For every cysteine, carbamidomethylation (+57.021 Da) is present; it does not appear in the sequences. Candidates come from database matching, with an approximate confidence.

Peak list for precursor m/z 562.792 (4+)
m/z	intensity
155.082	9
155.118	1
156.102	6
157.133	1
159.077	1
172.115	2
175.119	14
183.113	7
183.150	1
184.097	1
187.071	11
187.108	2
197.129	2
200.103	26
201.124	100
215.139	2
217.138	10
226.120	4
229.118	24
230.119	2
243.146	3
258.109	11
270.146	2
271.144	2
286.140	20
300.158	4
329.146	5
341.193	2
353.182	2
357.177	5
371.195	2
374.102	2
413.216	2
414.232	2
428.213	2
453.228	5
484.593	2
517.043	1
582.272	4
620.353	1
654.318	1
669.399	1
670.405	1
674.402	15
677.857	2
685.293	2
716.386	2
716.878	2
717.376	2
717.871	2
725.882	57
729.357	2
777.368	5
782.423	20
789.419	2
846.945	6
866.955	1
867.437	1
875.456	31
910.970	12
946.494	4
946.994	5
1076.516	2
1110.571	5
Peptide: DLGAAAGELPSRPSHDWTVLR (prob. 99%)
Modified residues: none
Theoretical neutral mass: 2247.1396 Da
Intensity explained: 80%
Cleavages seen: 13 of 20
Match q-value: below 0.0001
Measured neutral mass: 2247.139 Da
Order not fixed by the main ion series: D1-L2, P10-R12, P13-H15, W17-V19
Interpreted peaks: y1 = 175.119, y5 = 674.402, y6 = 789.419, y9 = 1110.571, y12++ = 725.882, y13++ = 782.423, y14++ = 846.945, y15++ = 875.456, y16++ = 910.970, y17++ = 946.494, b2 = 229.118, b3 = 286.140, b4 = 357.177, b5 = 428.213, b19+++ = 654.318, y12-H2O++ = 716.878, a2 = 201.124, internal-GE-CO = 159.077, internal-GE = 187.071, internal-GAA = 200.103, internal-AGE = 258.109, internal-GEL = 300.158, internal-AAGE = 329.146, internal-PSR = 341.193, internal-AGEL = 371.195, b2 13C = 230.119, y12-H2O++ 13C = 717.376, y17++ 13C = 946.994

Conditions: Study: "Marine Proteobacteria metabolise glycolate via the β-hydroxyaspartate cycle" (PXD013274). The sample originates from Paracoccus denitrificans PD1222. Sample details: strain: PD1222; material: cells; time: mid-exponential phase; extract: SDS lysate, tryptic peptides (SP3). Proteolysis: trypsin. Instrument for these spectra: Q Exactive.